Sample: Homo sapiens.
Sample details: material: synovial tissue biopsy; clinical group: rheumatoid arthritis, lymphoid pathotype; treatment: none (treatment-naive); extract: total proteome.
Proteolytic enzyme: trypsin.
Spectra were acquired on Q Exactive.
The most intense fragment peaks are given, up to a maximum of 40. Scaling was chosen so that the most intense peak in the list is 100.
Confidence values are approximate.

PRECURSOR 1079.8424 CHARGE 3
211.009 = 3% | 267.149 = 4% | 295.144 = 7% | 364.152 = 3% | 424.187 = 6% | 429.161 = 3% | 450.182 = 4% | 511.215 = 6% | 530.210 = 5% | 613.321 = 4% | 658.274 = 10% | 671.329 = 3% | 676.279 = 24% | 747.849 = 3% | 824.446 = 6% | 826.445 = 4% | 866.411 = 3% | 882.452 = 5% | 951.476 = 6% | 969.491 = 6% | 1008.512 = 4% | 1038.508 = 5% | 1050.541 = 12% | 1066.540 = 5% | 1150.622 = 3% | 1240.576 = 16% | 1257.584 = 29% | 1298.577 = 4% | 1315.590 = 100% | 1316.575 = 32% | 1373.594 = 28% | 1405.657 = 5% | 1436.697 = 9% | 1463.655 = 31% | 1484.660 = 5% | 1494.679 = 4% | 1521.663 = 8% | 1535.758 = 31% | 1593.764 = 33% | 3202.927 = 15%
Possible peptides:
#1 SPSDVK[Carboxymethyl]PLPSPDTDVPLSSVEIENPETSDQ, very low
Annotation:
  450.182 y4
  658.274 y6-H2O
  676.279 y6
  747.849 b14(2+)
  882.452 b8
  1066.540 b10
  1436.697 b27-NH3(2+)
  1494.679 b14
  1593.764 b15